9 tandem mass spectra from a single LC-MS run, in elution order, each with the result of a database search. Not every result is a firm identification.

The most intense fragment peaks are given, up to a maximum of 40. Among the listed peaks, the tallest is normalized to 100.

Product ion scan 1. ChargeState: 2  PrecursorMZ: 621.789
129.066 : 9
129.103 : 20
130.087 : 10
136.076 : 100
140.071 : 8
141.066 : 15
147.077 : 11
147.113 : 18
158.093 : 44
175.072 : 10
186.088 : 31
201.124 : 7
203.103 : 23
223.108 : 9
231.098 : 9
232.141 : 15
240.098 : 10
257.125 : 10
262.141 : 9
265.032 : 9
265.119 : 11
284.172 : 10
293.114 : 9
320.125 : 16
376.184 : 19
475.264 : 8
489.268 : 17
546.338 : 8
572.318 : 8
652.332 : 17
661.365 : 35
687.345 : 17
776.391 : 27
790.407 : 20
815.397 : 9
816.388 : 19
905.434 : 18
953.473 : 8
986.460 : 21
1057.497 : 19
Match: NAAGNYYINDK
Assignment confidence: fairly high
Alternatives: n/a
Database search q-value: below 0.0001
Protein match: Delta-1-pyrroline-5-carboxylate dehydrogenase, mitochondrial (aldh4a1, Q7SY23)
Measured neutral mass: 1241.563 Da
Residues the ladder does not order: N1-A2, G4-N5
Peak labels: 129.07 AG internal; 129.10 y(1)-H2O; 130.09 y(1)-NH3; 136.08 imm(Y); 147.11 y(1); 158.09 a(2); 186.09 b(2); 240.10 b(3)-NH3; 257.13 b(3); 262.14 y(2); 376.18 y(3); 489.27 y(4); 652.33 y(5); 815.40 y(6); 986.46 y(8); 1057.50 y(9)

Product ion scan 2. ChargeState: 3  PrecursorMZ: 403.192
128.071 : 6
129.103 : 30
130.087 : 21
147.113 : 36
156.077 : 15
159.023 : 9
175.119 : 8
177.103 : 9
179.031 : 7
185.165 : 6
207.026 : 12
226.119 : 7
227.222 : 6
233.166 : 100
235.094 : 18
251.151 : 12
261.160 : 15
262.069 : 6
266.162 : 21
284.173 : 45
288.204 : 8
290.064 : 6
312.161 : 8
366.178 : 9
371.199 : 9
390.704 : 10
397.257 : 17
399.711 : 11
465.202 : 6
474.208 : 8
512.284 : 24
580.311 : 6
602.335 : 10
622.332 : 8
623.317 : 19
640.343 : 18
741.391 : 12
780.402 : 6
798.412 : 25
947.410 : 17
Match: FIC[+45.9877]GTQDIHK
Assignment confidence: fairly high
Alternatives: n/a
Protein match: 2-amino-3-ketobutyrate coenzyme A ligase, mitochondrial (gcat, Q6NWC4)
Measured neutral mass: 1206.554 Da
Peak labels: 129.10 y(1)-H2O; 130.09 y(1)-NH3; 147.11 y(1); 179.03 C[+45.9877]G-CO internal; 207.03 C[+45.9877]G internal; 233.17 a(2); 251.15 IH internal; 261.16 b(2); 266.16 y(2)-H2O; 284.17 y(2); 312.16 y(5)-NH3^2; 366.18 DIH internal; 371.20 y(6)^2; 390.70 y(7)-H2O^2; 397.26 y(3); 399.71 y(7)^2; 465.20 y(8)-H2O^2; 474.21 y(8)^2; 512.28 y(4); 622.33 y(5)-H2O; 623.32 y(5)-NH3; 640.34 y(5); 741.39 y(6); 780.40 y(7)-H2O; 798.41 y(7); 947.41 y(8)

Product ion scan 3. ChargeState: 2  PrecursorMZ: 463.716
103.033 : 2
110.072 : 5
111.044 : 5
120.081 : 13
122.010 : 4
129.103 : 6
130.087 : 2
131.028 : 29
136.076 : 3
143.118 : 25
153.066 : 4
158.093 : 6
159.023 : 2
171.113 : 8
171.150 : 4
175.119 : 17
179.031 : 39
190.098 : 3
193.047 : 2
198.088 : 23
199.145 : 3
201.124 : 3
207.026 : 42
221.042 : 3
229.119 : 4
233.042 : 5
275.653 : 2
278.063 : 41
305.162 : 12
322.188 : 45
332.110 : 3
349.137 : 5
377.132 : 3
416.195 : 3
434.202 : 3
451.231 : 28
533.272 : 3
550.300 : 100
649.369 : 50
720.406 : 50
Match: GC[+45.9877]AVVEFR
Assignment confidence: fairly high
Alternatives: n/a
Protein match: Heterogeneous nuclear ribonucleoprotein M (hnrnpm, F1R2E0)
Measured neutral mass: 925.417 Da
Peak labels: 120.08 imm(F); 143.12 AV-CO internal; 158.09 y(1)-NH3; 171.11 AV internal; 171.15 VV-CO internal; 175.12 y(1); 179.03 a(2); 193.05 C[+45.9877]A-CO internal; 199.15 VV internal; 201.12 VE-CO internal; 207.03 b(2); 221.04 C[+45.9877]A internal; 229.12 VE internal; 275.65 y(4)^2; 278.06 b(3); 305.16 y(2)-NH3; 322.19 y(2); 349.14 a(4); 377.13 b(4); 434.20 y(3)-NH3; 451.23 y(3); 533.27 y(4)-NH3; 550.30 y(4); 649.37 y(5); 720.41 y(6)

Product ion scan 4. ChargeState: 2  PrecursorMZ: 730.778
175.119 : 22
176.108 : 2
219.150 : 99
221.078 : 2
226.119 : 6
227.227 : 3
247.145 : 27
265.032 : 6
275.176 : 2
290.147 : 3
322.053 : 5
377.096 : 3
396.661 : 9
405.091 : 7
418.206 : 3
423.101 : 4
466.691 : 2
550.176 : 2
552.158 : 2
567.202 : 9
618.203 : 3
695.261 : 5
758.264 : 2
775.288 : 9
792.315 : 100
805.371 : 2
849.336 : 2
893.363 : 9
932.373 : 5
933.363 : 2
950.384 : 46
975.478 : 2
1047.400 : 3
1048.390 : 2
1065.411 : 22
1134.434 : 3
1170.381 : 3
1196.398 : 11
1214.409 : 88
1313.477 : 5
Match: FVC[+45.9877]DGTPQC[+45.9877]QDR
Assignment confidence: fairly high
Alternatives: n/a
Protein match: Uncharacterized protein si:dkey-88l16.3 isoform X1 (si:dkey-88l16.3, A0AC58GLH5)
Measured neutral mass: 1459.541 Da
Peak labels: 175.12 y(1); 219.15 a(2); 226.12 PQ internal; 247.15 b(2); 265.03 C[+45.9877]D internal; 290.15 y(2); 322.05 C[+45.9877]DG internal; 396.66 y(6)^2; 418.21 y(3); 423.10 C[+45.9877]DGT internal; 466.69 y(8)-H2O^2; 550.18 b(5)-H2O; 567.20 y(4); 618.20 PQC[+45.9877]QD internal; 695.26 y(5); 775.29 y(6)-NH3; 792.32 y(6); 893.36 y(7); 932.37 y(8)-H2O; 933.36 y(8)-NH3; 950.38 y(8); 1047.40 y(9)-H2O; 1048.39 y(9)-NH3; 1065.41 y(9); 1196.40 y(10)-H2O; 1214.41 y(10); 1313.48 y(11)

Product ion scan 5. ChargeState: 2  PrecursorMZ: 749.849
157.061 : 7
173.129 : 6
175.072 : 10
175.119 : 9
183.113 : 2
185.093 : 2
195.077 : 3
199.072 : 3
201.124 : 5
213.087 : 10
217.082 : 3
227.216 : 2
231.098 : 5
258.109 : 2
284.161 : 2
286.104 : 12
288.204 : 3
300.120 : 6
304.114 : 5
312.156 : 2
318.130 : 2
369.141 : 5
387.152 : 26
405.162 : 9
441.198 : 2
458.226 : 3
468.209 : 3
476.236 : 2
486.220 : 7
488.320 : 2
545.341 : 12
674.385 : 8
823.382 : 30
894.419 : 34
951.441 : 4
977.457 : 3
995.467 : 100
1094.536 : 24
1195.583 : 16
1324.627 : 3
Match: SSETVTAC[+45.9877]EGSILR
Assignment confidence: fairly high
Alternatives: n/a
Protein match: Uncharacterized protein isoform X1 (si:ch211-226h8.14, A0AC58IF52)
Measured neutral mass: 1497.683 Da
Peak labels: 157.06 b(2)-H2O; 173.13 TV-CO internal; 175.07 b(2); 175.12 y(1); 183.11 TV-H2O internal; 199.07 SE-H2O internal; 201.12 TV internal; 213.09 ET-H2O internal; 217.08 SE internal; 231.10 ET internal; 286.10 b(3)-H2O; 288.20 y(2); 300.12 SET-H2O internal; 304.11 b(3); 318.13 SET internal; 387.15 b(4)-H2O; 405.16 b(4); 486.22 b(5)-H2O; 488.32 y(4); 545.34 y(5); 674.39 y(6); 823.38 y(7); 894.42 y(8); 977.46 y(9)-H2O; 995.47 y(9); 1094.54 y(10); 1195.58 y(11); 1324.63 y(12)

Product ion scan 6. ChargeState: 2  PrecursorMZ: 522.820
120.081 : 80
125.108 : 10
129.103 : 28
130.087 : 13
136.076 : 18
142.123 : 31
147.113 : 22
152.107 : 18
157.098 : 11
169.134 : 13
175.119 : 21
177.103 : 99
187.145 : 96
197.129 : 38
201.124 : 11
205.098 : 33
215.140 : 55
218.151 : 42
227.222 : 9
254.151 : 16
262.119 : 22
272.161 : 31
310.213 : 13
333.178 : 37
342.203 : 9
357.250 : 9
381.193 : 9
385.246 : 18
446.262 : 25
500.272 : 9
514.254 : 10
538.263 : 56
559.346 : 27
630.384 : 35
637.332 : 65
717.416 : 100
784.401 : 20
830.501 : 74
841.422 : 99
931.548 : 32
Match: LTLSALIDAK
Assignment confidence: high
Alternatives: n/a
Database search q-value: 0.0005
Protein match: Non-selective voltage-gated ion channel VDAC3 (vdac3, B0R197)
Measured neutral mass: 1043.625 Da
Residues the ladder does not order: none
Peak labels: 129.10 y(1)-H2O; 130.09 y(1)-NH3; 147.11 y(1); 187.15 a(2); 197.13 b(2)-H2O; 201.12 y(2)-NH3; 215.14 b(2); 218.15 y(2); 254.15 LSA-H2O internal; 272.16 LSA internal; 310.21 b(3)-H2O; 333.18 y(3); 342.20 LID internal; 385.25 LSAL internal; 446.26 y(4); 559.35 y(5); 630.38 y(6); 717.42 y(7); 830.50 y(8); 931.55 y(9)
Likely interfering peptide: GFGFVSFER/2 at m/z 523.26, with 175.12 y(1); 205.10 b(2); 262.12 b(3); 538.26 y(4); 637.33 y(5); 784.40 y(6); 841.42 y(7)

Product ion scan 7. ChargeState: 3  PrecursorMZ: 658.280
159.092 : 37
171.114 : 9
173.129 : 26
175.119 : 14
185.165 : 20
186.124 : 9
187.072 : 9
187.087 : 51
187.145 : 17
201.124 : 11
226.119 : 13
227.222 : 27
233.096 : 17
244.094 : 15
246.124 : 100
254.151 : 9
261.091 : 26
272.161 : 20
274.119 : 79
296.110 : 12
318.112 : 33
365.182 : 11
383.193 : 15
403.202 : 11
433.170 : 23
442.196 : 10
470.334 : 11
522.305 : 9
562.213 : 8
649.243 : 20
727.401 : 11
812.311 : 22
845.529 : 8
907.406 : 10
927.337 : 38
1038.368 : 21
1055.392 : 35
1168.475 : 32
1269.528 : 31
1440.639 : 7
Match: SWMEGLTLQDYSEHC[+45.9877]K
Assignment confidence: fairly high
Alternatives: n/a
Protein match: 26S proteasome non-ATPase regulatory subunit 14 (psmd14, A3KNN5)
Measured neutral mass: 1971.818 Da
Peak labels: 159.09 imm(W); 171.11 GL internal; 187.07 EG internal; 233.10 ME-CO internal; 244.09 QD internal; 246.12 a(2); 254.15 GLT-H2O internal; 261.09 ME internal; 272.16 GLT internal; 274.12 b(2); 296.11 y(2); 318.11 MEG internal; 433.17 y(3); 562.21 y(4); 649.24 y(5); 812.31 y(6); 927.34 y(7); 1038.37 y(8)-NH3; 1055.39 y(8); 1168.48 y(9); 1269.53 y(10)

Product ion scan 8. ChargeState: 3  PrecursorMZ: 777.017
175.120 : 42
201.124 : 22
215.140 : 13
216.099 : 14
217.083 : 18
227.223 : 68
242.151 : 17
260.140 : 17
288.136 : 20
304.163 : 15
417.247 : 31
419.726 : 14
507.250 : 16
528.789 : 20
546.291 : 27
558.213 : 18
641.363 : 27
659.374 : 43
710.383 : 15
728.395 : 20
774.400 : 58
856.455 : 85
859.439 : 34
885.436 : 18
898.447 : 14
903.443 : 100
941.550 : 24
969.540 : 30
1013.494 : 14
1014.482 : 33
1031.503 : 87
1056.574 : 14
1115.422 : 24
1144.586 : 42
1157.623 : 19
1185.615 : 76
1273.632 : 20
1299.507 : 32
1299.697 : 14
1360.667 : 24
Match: TWLLGMGASIPSPTMNDSSSC[+45.9877]K
Assignment confidence: low
Alternatives: n/a
Measured neutral mass: 2328.029 Da
Peak labels: 260.14 a(2); 288.14 b(2); 558.21 y(10)^2; 1115.42 y(10); 1299.51 y(12)
Likely interfering peptide: IRELESQLSELQEDLELER/3 at m/z 777.07, with 175.12 y(1); 304.16 y(2); 417.25 y(3); 546.29 y(4); 641.36 b(5); 659.37 y(5); 728.40 b(6); 774.40 y(6); 856.46 b(7); 903.44 y(7); 969.54 b(8); 1031.50 y(8); 1056.57 b(9); 1144.59 y(9); 1185.62 b(10); 1273.63 y(10); 1360.67 y(11)

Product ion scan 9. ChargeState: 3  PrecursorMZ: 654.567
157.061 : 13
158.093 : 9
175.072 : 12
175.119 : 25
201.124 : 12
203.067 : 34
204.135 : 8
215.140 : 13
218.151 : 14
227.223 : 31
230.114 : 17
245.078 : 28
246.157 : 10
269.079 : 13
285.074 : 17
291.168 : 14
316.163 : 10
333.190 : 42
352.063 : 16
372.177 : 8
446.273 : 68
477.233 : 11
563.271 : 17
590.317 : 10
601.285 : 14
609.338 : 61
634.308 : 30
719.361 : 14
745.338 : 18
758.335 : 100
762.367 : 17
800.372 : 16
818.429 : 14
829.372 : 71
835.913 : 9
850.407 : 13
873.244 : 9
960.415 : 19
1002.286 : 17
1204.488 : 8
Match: SDC[+45.9877]FDGSDEMAC[+45.9877]YLSAR
Assignment confidence: fairly high
Alternatives: n/a
Protein match: Uncharacterized protein si:dkey-88l16.3 isoform X1 (si:dkey-88l16.3, A0AC58GLH5)
Measured neutral mass: 1960.679 Da
Peak labels: 158.09 y(1)-NH3; 175.07 a(2); 175.12 y(1); 201.12 LS internal; 203.07 b(2); 245.08 DE internal; 246.16 y(2); 316.16 y(3)-NH3; 333.19 y(3); 352.06 b(3); 446.27 y(4); 609.34 y(5); 758.34 y(6); 829.37 y(7); 873.24 b(8); 960.42 y(8); 1002.29 b(9); 1204.49 y(10)

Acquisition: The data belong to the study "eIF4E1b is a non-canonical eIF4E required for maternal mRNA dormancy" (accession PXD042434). Source species: Danio rerio. The enzyme used for digestion was trypsin. Fragmented by HCD.